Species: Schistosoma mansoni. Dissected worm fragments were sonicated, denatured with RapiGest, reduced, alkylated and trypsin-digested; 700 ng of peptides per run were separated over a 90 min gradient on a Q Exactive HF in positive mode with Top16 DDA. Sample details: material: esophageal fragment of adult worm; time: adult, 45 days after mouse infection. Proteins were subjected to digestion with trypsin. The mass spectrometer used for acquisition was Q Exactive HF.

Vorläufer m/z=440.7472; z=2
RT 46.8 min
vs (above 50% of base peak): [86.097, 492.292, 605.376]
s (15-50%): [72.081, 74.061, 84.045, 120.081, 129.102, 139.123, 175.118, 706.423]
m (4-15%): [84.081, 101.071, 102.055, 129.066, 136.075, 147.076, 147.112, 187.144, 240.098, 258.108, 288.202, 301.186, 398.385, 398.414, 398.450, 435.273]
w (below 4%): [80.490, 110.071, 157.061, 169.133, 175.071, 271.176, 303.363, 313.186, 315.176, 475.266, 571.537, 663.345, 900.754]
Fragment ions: 74.061 imm T, 86.097 imm L/I, 120.081 imm F, 147.076 a(2), 157.061 b(2)-H2O, 175.071 b(2), 175.118 y(1), 258.108 b(3)-H2O, 271.176 y(2)-NH3, 288.202 y(2), 435.273 y(3), 475.266 y(4)-NH3, 492.292 y(4), 605.376 y(5), 706.423 y(6)
Match: SSTLGFLR - 0.99
PTMs: none
Calculated mass: 879.4814 Da
Bonds covered: 6 of 7
Neutral mass: 879.480 Da
Residues the ladder does not order: none